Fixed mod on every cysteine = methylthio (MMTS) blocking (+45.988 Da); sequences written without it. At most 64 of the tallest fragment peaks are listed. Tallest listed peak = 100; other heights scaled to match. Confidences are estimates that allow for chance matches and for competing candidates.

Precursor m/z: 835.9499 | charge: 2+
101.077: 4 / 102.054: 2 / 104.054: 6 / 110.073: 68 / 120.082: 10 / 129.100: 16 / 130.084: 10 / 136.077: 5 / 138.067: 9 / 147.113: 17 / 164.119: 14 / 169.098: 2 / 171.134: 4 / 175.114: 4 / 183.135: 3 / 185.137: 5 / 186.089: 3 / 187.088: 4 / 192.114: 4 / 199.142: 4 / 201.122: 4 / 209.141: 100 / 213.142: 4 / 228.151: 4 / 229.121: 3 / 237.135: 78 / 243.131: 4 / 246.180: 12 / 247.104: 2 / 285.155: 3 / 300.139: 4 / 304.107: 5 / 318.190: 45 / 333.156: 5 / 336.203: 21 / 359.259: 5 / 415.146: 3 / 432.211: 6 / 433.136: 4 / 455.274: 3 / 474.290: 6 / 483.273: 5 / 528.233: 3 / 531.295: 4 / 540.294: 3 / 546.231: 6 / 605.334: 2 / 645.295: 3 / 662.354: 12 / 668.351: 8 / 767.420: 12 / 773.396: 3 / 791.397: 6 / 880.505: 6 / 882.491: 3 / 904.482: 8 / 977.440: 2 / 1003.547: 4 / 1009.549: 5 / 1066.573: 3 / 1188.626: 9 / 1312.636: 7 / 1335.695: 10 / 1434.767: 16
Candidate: HVVFGQVLEGMDIVK, 99%
Calculated monoisotopic mass: 1669.8862 Da; Mass error: -0.5 ppm; Explained intensity: 79%; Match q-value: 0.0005; Protein match: Peptidyl-prolyl cis-trans isomerase (LOC102602349, M1A2T5); Order taken from the database: H1-V2
Assignments: 147.113 = y1 +K, 246.180 = y2 +V, 359.259 = y3 +I, 474.290 = y4 +D, 605.334 = y5 +M, 662.354 = y6 +G, 791.397 = y7 +E, 904.482 = y8 +L, 1003.547 = y9 +V, 1188.626 = y11 +GQ, 1335.695 = y12 +F, 1434.767 = y13 +V, 237.135 = b2 +HV, 336.203 = b3 +V, 483.273 = b4 +F, 540.294 = b5 +G, 668.351 = b6 +Q, 767.420 = b7 +V, 880.505 = b8 +L, 1009.549 = b9 +E, 1066.573 = b10 +G, 1312.636 = b12 +MD, 130.084 = y1-NH3, 773.396 = y7-H2O, 318.190 = b3-H2O, 209.141 = a2, 455.274 = a4, 186.089 = internal GQ, 285.155 = internal GQV, 333.156 = internal FGQ, 433.136 = internal EGMD, 102.054 = E immonium, 104.054 = M immonium, 110.073 = H immonium, 120.082 = F immonium

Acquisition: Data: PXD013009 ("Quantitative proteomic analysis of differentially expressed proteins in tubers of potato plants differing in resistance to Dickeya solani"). Organism: Solanum tuberosum. Conditions of this sample: material: tuber tissue. Proteolytic enzyme: trypsin. Instrument = Q Exactive.